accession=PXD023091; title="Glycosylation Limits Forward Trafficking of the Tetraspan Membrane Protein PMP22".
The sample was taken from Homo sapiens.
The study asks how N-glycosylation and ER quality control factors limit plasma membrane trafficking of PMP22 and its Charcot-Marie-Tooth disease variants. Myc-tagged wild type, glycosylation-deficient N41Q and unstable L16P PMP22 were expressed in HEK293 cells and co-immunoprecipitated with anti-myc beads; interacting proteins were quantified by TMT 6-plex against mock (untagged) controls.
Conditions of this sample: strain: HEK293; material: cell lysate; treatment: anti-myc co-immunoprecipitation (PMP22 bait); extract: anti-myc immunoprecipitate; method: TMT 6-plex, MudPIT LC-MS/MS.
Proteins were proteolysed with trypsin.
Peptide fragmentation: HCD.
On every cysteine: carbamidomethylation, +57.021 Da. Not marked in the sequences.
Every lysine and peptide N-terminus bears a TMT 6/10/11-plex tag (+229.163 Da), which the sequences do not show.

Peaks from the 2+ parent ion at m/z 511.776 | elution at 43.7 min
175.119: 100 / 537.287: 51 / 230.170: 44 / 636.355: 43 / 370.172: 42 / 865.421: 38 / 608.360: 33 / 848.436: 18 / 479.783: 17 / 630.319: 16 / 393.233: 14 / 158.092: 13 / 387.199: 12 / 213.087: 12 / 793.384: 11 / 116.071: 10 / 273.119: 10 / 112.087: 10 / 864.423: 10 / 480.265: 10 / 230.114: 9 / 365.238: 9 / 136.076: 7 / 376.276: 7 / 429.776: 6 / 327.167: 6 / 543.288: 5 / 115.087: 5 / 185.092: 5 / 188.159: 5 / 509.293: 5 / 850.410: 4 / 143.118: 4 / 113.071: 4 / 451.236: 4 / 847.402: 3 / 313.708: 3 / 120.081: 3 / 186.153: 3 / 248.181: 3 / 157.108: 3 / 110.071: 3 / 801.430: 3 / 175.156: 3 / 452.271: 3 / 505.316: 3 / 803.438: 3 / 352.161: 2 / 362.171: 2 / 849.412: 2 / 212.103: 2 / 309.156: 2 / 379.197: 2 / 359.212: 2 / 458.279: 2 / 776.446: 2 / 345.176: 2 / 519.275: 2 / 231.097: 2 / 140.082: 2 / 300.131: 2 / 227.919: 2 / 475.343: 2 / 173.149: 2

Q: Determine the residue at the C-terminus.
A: Arginine, written R.

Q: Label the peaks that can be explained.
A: 175.119 = y1, 387.199 = y3, 543.288 = y5, 630.319 = y6, 393.233 = b1, 480.265 = b2, 537.287 = b3, 636.355 = b4, 848.436 = b6, 157.108 = y1-H2O, 158.092 = y1-NH3, 273.119 = y2-NH3, 370.172 = y3-NH3, 519.275 = b3-H2O, 365.238 = a1, 452.271 = a2, 509.293 = a3, 608.360 = a4, 185.092 = internal PD-CO, 213.087 = internal PD, 112.087 = immonium R-NH3, 136.076 = immonium Y, 230.170 = whole tag

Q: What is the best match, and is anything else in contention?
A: YSGVPDR - 0.99

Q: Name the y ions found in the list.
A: y1, y3, y5 and y6.

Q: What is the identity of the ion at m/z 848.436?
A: The ion at m/z 848.436 is b6, corresponding to the first 6 residues (YSGVPD), charge 1+.